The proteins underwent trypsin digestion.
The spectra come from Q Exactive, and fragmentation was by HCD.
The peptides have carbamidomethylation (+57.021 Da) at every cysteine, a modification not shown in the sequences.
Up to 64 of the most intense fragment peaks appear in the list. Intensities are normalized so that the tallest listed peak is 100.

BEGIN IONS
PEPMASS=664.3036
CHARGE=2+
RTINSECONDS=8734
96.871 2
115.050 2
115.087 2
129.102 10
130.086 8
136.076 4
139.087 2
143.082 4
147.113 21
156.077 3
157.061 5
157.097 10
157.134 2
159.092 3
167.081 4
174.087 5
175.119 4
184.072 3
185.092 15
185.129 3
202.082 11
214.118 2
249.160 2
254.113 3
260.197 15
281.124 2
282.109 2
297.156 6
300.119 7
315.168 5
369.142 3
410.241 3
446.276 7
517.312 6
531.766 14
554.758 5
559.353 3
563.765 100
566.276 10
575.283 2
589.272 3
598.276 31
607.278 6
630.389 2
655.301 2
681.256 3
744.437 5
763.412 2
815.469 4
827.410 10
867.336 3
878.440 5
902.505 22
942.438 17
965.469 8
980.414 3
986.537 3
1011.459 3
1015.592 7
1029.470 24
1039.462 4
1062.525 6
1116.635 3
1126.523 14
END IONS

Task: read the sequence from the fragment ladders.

The neutral mass is 1326.593 Da for the 2+ precursor at m/z 664.3036.

Beginning at water plus a proton (19.018), read the y ions from the C-terminus:
y1 147.113: +128.095 = K
y2 260.197: +113.084 = L/I
y3 446.276: +186.079 = W
y4 517.312: +71.036 = A
y6 827.410: +310.098 = a gap that could be M(+15.99) + Y
y7 942.438: +115.028 = D
y8 1029.470: +87.032 = S
y9 1126.523: +97.053 = P
Delta mass, final y ion to intact peptide (MH+): 201.08 = a gap that could be N + S

b ladder, read from the N-terminal end, beginning with a proton (1.007):
b 115.050: +114.043 = perhaps N, or G + G
b 202.082: +87.032 = S

Sequence with mass gaps: <114.043>SPSD<310.098>AWLK. Each L may be isoleucine.

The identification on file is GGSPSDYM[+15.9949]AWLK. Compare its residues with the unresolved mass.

114.043 Da is GG, whose residues add up to 114.043.
310.098 Da is YM[+15.9949], whose residues add up to 310.099.
The whole peptide comes to 1326.591 Da, against 1326.593 measured.

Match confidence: confident
Fragment annotation: 115.050 b2, 129.102 y1-H2O, 130.086 y1-NH3, 136.076 immonium Y, 147.113 y1, 157.097 internal-SP-CO, 159.092 immonium W, 167.081 internal-SP-H2O, 174.087 a3, 184.072 b3-H2O, 185.092 internal-SP, 202.082 b3, 260.197 y2, 281.124 b4-H2O, 282.109 internal-PSD-H2O, 300.119 internal-PSD, 446.276 y3, 517.312 y4, 531.766 y9-CH4SO 2+, 554.758 y9-H2O 2+, 563.765 y9 2+, 575.283 y10-CH4SO 2+, 598.276 y10-H2O 2+, 607.278 y10 2+, 655.301 precursor-H2O 2+, 681.256 internal-PSDYM[+15.9949]A, 763.412 y6-CH4SO, 827.410 y6, 878.440 y7-CH4SO, 942.438 y7, 965.469 y8-CH4SO, 1011.459 y8-H2O, 1029.470 y8, 1062.525 y9-CH4SO, 1126.523 y9